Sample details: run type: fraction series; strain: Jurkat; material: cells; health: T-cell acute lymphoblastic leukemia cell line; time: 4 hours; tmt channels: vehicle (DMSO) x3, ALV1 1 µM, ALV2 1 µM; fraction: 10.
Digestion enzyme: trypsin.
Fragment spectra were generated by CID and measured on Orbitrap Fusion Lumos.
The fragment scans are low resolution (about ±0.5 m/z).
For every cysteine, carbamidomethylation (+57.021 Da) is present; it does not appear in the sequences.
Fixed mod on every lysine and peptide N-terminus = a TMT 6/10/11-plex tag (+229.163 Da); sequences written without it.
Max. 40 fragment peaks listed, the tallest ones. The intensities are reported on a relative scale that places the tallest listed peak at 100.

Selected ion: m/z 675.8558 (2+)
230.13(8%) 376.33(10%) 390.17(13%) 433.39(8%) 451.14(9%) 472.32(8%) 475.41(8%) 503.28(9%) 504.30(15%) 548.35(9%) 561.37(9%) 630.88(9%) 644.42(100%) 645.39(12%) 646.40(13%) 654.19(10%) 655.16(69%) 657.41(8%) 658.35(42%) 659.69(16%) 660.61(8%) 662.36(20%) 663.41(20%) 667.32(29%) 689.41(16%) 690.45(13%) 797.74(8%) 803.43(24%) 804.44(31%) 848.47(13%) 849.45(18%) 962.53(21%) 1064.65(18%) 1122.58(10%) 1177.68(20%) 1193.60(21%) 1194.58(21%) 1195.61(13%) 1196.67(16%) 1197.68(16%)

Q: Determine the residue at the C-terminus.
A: That is arginine (R).

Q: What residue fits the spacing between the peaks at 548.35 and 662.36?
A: The gap amounts to 114.01; the matching residue is asparagine (N) at residue mass 114.04.

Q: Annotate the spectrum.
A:
548.35: y4
662.36: y5 +N
848.47: y7 +GE
390.17: b1 +C
503.28: b2 +L
689.41: b4 +GE
803.43: b5 +N
433.39: y3-H2O
644.42: y5-H2O
472.32: y8-H2O 2+
475.41: a2

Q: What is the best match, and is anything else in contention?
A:
1. CLGENPYIR (firm, 99%)

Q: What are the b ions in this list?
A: b1, b2, b4 and b5.